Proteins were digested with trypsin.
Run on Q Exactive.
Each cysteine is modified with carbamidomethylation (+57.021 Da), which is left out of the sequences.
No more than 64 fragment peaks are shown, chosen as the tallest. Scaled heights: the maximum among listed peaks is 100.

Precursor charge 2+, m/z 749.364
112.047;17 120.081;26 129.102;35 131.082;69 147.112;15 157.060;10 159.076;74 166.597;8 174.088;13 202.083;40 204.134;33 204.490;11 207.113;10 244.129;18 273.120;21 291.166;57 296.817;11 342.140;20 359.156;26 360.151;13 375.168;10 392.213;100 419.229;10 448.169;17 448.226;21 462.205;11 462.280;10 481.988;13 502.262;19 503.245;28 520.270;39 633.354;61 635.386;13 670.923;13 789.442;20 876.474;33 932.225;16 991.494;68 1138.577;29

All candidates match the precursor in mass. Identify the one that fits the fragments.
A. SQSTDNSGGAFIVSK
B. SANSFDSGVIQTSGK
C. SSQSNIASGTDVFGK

(B)
Matched b and y fragment ions: 1 for A, 13 for B and 2 for C.

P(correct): 99%
What each peak is: imm. F 120.081, y1-H2O+ 129.102, a2+ 131.082, y1+ 147.112, b2+ 159.076, NS-CO internal 174.088, NS internal 202.083, y2+ 204.134, SGV internal 244.129, b3+ 273.120, y3+ 291.166, b4-H2O+ 342.140, DSGV internal 359.156, b4+ 360.151, y4+ 392.213, y5-H2O+ 502.262, y5-NH3+ 503.245, y5+ 520.270, y6+ 633.354, y8+ 789.442, y9+ 876.474, y10+ 991.494, y11+ 1138.577